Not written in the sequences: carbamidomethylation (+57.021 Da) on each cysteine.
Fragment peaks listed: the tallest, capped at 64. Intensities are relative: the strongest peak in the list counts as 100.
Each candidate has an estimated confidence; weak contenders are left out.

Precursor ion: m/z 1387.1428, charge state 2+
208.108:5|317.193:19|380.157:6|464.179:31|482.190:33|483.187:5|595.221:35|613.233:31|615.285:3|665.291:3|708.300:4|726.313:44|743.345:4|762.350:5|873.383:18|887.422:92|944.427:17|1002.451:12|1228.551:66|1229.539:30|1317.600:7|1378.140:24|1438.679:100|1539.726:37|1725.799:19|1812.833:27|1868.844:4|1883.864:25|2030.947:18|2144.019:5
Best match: QPGDTMLFASWTPLPEDGPATEDAAR [90%]
Precursor error: +0.3 ppm
Share of listed intensity explained: 84%
Backbone bonds with an ion: 11 of 25
Source protein: Flagellin modification protein FlmD (Pden_0088, A1AY61)
Location: 49-74
Observed mass: 2772.271 Da
Stretches of unproven order: Q1-M6, P13-L14, P15-E16, G18-D23, A24-R26
Interpreted peaks: 1438.679: y14, 887.422: y9, 1228.551: y12, 726.313: b7-NH3, 1539.726: y15, 482.190: b5-NH3, 613.233: b6-NH3, 1812.833: y17, 1883.864: y18, 1378.140: parent-H2O(2+), 1725.799: y16, 317.193: y3, 2030.947: y19, 873.383: b8-NH3, 944.427: b9-NH3, 1002.451: y10, 1317.600: b12-H2O, 380.157: b4-H2O, 2144.019: y20, 208.108: b2-H2O, 1868.844: b17-H2O, 743.345: b7, 615.285: int. PGDTML

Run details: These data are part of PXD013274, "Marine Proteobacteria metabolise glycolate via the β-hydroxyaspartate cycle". Organism of origin: Paracoccus denitrificans PD1222. Sample conditions: strain: PD1222; material: cells; time: mid-exponential phase; extract: SDS lysate, tryptic peptides (SP3). The protease used was trypsin. Acquired on Q Exactive.